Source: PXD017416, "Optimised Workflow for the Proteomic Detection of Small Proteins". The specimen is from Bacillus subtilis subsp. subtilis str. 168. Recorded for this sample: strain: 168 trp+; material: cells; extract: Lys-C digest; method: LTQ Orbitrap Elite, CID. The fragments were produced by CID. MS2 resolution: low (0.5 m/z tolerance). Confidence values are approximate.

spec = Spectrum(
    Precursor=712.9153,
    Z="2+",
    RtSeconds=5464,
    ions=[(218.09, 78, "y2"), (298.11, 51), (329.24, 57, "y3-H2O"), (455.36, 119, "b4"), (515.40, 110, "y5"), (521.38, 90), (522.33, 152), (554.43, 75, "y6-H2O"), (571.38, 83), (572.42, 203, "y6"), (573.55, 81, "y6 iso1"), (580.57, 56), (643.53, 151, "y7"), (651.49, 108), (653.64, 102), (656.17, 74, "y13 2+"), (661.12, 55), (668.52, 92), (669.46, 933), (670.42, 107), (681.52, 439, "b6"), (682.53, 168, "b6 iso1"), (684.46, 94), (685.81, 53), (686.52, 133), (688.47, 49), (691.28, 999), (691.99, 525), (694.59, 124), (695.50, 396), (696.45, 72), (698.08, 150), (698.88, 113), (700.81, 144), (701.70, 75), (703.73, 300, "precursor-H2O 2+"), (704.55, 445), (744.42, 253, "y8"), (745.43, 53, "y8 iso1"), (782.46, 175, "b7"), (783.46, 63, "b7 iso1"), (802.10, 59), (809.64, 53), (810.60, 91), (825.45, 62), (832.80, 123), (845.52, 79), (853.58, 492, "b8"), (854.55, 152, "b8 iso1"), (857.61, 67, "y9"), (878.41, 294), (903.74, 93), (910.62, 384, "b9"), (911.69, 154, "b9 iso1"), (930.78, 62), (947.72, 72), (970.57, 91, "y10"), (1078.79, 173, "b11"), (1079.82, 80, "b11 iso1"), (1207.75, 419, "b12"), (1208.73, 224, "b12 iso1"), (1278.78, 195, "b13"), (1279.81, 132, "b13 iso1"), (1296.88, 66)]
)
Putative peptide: (+43.01)-AALRIITAGPAEAK (leaning)